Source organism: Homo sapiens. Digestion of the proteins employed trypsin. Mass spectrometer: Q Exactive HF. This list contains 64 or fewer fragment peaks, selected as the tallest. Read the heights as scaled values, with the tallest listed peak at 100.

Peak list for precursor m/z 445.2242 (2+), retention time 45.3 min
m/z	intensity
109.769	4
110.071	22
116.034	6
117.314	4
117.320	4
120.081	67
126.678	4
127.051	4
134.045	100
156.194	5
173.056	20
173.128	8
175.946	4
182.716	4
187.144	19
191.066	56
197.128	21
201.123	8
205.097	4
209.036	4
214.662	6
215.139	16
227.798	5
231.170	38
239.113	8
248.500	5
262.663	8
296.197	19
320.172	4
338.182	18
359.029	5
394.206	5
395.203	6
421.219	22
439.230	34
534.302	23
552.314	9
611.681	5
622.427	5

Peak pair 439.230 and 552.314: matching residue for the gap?
Here the gap is 113.084, a match for leucine or isoleucine (L/I) with its residue mass of 113.084.

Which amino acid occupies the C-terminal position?
Aspartate, i.e. D.

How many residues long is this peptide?
The peptide has 8 residues.

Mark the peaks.
ion	m/z
y1	134.045
y2	191.066
b2	201.123
b3	338.182
b4	439.230
b5	552.314
y1-H2O	116.034
y2-H2O	173.056
b3-H2O	320.172
b4-H2O	421.219
b5-H2O	534.302
a2	173.128
internal TL-CO	187.144
internal TL-H2O	197.128
internal FG	205.097
internal TL	215.139
internal HT	239.113
immonium H	110.071
immonium F	120.081

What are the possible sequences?
SLHTLFGD (confidence 0.99)